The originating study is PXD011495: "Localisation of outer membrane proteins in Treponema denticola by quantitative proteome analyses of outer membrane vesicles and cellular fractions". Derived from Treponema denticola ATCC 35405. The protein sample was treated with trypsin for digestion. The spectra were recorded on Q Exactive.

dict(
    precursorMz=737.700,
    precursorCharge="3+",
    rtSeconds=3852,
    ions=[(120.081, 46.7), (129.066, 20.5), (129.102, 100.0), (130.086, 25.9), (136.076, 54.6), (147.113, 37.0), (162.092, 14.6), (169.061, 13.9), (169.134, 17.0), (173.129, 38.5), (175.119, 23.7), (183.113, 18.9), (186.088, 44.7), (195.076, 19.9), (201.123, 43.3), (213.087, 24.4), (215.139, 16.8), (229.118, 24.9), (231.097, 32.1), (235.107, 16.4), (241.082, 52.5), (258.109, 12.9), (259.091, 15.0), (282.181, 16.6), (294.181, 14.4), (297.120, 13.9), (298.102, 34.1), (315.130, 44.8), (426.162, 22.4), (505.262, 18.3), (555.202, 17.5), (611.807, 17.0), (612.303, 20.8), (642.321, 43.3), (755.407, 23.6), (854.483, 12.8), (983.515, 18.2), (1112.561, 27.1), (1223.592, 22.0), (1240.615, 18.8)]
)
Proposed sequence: EEGQEVVTVQEEVIHEASAK 90%
Molecular formula: C93H151N25O37
Bonds covered: 8 of 19
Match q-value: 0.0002
Protein match: Sodium/glutamate symporter (TDE_0361, Q73QT2)
Residues: 236-255
Fragment annotation: y1-H2O (129.102); y1-NH3 (130.086); y1 (147.113); internal GQ (186.088); y2-NH3 (201.123); internal EV (229.118); a2 (231.097); b2-H2O (241.082); internal QE (258.109); b2 (259.091); internal EGQ-H2O (297.120); b3-H2O (298.102); internal EGQ (315.130); b4-H2O (426.162); y5 (505.262); b5-H2O (555.202); y11-H2O++ (611.807); y11-NH3++ (612.303); y6 (642.321); y7 (755.407); y9 (983.515); y10 (1112.561); y11-NH3 (1223.592); y11 (1240.615)